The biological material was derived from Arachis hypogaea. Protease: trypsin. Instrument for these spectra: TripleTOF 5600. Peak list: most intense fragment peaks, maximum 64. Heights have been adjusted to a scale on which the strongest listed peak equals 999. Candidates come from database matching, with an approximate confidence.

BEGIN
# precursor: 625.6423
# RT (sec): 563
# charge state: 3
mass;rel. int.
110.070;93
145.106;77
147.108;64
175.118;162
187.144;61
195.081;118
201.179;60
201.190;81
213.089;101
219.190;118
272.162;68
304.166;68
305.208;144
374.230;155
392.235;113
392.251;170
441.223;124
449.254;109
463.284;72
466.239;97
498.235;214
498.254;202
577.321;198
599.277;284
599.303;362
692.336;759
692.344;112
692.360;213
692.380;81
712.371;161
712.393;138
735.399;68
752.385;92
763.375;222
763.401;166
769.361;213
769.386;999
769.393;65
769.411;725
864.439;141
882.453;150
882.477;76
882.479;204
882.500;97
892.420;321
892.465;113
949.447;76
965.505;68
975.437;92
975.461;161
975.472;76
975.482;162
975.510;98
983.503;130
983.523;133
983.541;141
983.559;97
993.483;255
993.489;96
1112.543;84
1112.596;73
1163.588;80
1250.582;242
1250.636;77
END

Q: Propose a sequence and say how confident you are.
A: (itraq8)-SGQDAETLGLTGHER
Probability: 0.99

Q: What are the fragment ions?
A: y1 = 175.118 | y2 = 304.166 | y3 = 441.223 | y4 = 498.235 | y6 = 712.371 | y7 = 769.393 | y8 = 882.479 | y9 = 983.523 | b1 = 392.251 | b3 = 577.321 | b4 = 692.360 | b5 = 763.401 | b6 = 892.420 | b7 = 993.483 | b9 = 1163.588 | y9-H2O = 965.505 | b7-H2O = 975.472 | a6 = 864.439 | internal TLG = 272.162 | immonium H = 110.070

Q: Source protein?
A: Aconitate hydratase (Ahy_A03g015651, A0A445E1C3), residues 913 to 927 (other genes whose proteins hold it: 1).

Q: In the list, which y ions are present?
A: y1, y2, y3, y4, y6, y7, y8 and y9.